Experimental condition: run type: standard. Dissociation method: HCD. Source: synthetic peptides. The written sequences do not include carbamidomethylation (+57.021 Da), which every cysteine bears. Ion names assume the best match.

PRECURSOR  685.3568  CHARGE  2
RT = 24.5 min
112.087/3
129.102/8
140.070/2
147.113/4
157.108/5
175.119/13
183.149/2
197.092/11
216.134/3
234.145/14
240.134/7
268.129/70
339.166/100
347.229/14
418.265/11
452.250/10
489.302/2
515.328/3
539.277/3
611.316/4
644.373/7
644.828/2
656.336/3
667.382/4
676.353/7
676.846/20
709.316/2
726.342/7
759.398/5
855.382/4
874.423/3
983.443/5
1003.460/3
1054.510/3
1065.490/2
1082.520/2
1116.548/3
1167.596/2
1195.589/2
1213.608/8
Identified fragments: 112.09 immonium R-NH3, 157.11 y1-H2O, 175.12 y1, 515.33 y4, 611.32 b5, 644.37 y5, 676.35 parent-H2O++, 676.85 parent-NH3++, 709.32 b6-NH3, 726.34 b6, 759.40 y6, 855.38 b7, 874.42 y7, 983.44 b8, 1003.46 y8, 1054.51 a9, 1065.49 b9-NH3, 1082.52 b9, 1116.55 y9, 1167.60 a10, 1195.59 b10, 1213.61 y10
Best match: RPIEDDEQVIR (secure)
Elemental formula: C57H96N18O21
Calculated mass: 1368.6997 Da
Precursor error: -0.5 ppm
Share of listed intensity explained: 29%
Observed mass: 1368.699 Da
Order taken from the database: none